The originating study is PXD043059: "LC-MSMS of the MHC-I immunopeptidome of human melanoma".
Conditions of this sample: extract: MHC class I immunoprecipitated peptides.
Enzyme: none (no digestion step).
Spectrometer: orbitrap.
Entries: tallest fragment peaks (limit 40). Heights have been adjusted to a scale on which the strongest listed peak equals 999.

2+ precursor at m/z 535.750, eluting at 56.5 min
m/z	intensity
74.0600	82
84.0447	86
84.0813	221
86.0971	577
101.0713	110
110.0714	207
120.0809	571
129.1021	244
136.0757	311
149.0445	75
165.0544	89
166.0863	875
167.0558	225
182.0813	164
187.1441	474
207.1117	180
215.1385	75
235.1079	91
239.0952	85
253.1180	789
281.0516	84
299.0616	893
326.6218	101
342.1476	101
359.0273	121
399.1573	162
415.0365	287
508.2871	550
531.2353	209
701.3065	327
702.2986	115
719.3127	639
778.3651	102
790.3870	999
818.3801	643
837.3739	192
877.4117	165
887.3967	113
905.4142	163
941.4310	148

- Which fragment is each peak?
  790.3870 (a7); 166.0863 (y1); 253.1180 (y2); 818.3801 (b7); 719.3127 (b6); 120.0809 (immonium F); 701.3065 (b6-H2O); 531.2353 (b4); 905.4142 (b8); 887.3967 (b8-H2O); 101.0713 (immonium Q); 235.1079 (y2-H2O); 84.0447 (immonium Q-NH3); 74.0600 (immonium T)

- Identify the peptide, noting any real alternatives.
  RMQDTSVSF - high, 99%